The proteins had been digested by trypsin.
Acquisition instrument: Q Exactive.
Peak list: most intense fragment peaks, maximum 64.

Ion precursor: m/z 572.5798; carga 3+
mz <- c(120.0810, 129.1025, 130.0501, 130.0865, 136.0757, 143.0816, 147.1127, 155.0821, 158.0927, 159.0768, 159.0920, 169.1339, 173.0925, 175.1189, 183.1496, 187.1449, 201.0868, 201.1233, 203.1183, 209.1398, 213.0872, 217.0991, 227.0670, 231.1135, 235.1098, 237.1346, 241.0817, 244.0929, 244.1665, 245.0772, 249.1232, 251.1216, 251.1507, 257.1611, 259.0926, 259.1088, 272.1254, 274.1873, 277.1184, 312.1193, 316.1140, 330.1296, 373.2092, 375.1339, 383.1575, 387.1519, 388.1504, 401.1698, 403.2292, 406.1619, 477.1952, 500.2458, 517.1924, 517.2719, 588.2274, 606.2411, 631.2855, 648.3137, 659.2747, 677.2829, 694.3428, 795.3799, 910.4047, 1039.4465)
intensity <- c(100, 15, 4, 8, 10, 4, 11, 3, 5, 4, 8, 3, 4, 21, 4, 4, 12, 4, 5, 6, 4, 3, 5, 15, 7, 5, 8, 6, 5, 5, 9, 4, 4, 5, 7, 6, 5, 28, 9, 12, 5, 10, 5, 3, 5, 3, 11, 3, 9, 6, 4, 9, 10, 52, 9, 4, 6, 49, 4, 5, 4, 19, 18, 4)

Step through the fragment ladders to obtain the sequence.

Neutral mass 1714.718 Da (precursor m/z 572.5798, 3+).

y ladder, starting at 19.018 for water plus a proton, read from the C-terminus:
y1 175.1189: +156.1011 = R
y2 274.1873: +99.0684 = V
y3 403.2292: +129.0419 = E
y4 517.2719: +114.0427 = N
y5 648.3137: +131.0418 = M
y6 795.3799: +147.0662 = F
y7 910.4047: +115.0248 = D
y8 1039.4465: +129.0418 = E
Final y -> MH+: 676.28 = a gap (residues unknown)

b-ion series, N-terminus onward, starting at 1.007 (a proton):
b2 277.1184: +276.1111 = a gap consistent with E + F
b3 406.1619: +129.0435 = E
b5 606.2411: +200.0792 = a gap consistent with A + E
b6 677.2829: +71.0418 = A

Reading, N- to C-terminus: {276.1111}E{200.0792}AEDFMNEVR (unresolved stretches are given as masses).

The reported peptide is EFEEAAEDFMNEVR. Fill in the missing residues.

276.1111 = EF (calculated 276.111)
200.0792 = EA (calculated 200.080)
Its calculated mass is 1714.714 Da, and the precursor gives 1714.718.

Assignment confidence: high
Matched peaks:
imm F: 120.0810
int AA: 143.0816
y1-NH3: 158.0927
int EA-CO: 173.0925
y1: 175.1189
int EA: 201.0868
int ED-H2O: 227.0670
int EE-H2O: 241.0817
int NE: 244.0929
int ED: 245.0772
a2: 249.1232
y2-NH3: 257.1611
int EE: 259.0926
b2-H2O: 259.1088
int EAA: 272.1254
y2: 274.1873
b2: 277.1184
int EEA-H2O: 312.1193
int AED: 316.1140
int EEA: 330.1296
int MNE: 375.1339
int AAED: 387.1519
b3-H2O: 388.1504
int EEAA: 401.1698
y3: 403.2292
b3: 406.1619
int FEEA: 477.1952
y4-NH3: 500.2458
b4-H2O: 517.1924
y4: 517.2719
b5-H2O: 588.2274
b5: 606.2411
y5-NH3: 631.2855
y5: 648.3137
b6-H2O: 659.2747
b6: 677.2829
y6: 795.3799
y7: 910.4047
y8: 1039.4465